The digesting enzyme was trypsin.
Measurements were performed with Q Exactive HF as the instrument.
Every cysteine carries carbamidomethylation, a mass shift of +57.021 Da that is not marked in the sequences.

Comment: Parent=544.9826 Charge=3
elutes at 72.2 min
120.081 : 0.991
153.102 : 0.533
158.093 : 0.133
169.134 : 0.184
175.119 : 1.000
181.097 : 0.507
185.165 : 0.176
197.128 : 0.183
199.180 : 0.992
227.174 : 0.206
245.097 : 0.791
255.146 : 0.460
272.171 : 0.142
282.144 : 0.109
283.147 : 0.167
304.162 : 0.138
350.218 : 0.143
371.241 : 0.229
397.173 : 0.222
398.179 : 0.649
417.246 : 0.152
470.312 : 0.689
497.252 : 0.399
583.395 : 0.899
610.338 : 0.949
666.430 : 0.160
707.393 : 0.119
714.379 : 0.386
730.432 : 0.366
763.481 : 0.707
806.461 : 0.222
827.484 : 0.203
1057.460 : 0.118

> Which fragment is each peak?
y1 +R	175.119
y2 +P	272.171
y3 +V	371.241
y4 +V	470.312
y5 +I	583.395
y6 +M(ox)	730.432
y7 +P	827.484
b4	497.252
b5 +L	610.338
b6 +P	707.393
b7 +V	806.461
y1-17	158.093
y2-17	255.146
y6-64	666.430
y7-64	763.481
b2-64	197.128
PM(ox) internal	245.097
LHV internal	350.218

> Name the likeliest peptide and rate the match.
M(ox)LHVLPVPM(ox)IVVPR
How sure: 99%

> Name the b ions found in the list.
b4, b5, b6 and b7.

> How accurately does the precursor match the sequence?
Error in ppm: +0.3 (calculated m/z 544.9825).

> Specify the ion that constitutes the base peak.
The peak at m/z 175.119 comes from y1, that is, the last residue (R), charge 1+.